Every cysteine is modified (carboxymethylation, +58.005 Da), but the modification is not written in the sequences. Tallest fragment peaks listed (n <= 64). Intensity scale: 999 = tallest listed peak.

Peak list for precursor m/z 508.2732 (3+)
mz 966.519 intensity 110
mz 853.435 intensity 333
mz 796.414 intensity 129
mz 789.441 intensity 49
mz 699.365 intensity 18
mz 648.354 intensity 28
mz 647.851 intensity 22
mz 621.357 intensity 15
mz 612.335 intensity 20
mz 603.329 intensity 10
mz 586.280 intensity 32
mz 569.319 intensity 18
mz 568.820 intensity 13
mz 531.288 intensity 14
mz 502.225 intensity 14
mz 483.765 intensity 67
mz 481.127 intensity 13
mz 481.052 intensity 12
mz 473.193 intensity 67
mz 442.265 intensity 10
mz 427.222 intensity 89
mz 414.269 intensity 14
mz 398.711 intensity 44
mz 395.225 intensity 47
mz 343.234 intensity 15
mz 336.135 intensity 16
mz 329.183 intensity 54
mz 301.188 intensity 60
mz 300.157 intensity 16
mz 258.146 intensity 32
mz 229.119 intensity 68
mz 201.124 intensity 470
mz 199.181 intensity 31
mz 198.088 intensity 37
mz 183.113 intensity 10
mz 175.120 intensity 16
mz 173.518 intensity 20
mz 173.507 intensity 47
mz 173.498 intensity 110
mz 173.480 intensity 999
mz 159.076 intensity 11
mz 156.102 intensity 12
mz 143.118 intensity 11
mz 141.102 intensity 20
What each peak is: y1 +R = 175.120; y2 +C = 336.135; y3 +H = 473.193; y4 +I = 586.280; y5 +L = 699.365; y6 +P = 796.414; y6^2 = 398.711; y7 +G = 853.435; y7^2 = 427.222; y8 +I = 966.519; y8^2 = 483.765; y10^2 +GL = 568.820; y11^2 +S = 612.335; y12^2 +A = 647.851; b2 +DI = 229.119; b3 +A = 300.157; y11-H2O^2 = 603.329; a2 = 201.124; internal AS = 159.076; internal SGL = 258.146; internal IASG = 329.183; y10^2+i = 569.319; y12^2+i = 648.354
Leading candidate: DIASGLIGPLIHCR
Chance of being right: 99%
Mods: only the fixed ones; Calculated monoisotopic mass: 1521.7973 Da; Error: +0.3 ppm; Explained intensity: 52%; Backbone bonds with an ion: 11 of 13; Precursor neutral mass: 1521.798 Da; Stretches of unproven order: D1-I2, G5-L6

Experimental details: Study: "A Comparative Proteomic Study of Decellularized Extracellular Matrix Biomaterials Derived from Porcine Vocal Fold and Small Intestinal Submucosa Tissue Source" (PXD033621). The specimen is from Sus scrofa. Recorded for this sample: material: vocal fold; treatment: native (not decellularized). The protein sample was treated with trypsin for digestion. Data were collected on Orbitrap Fusion.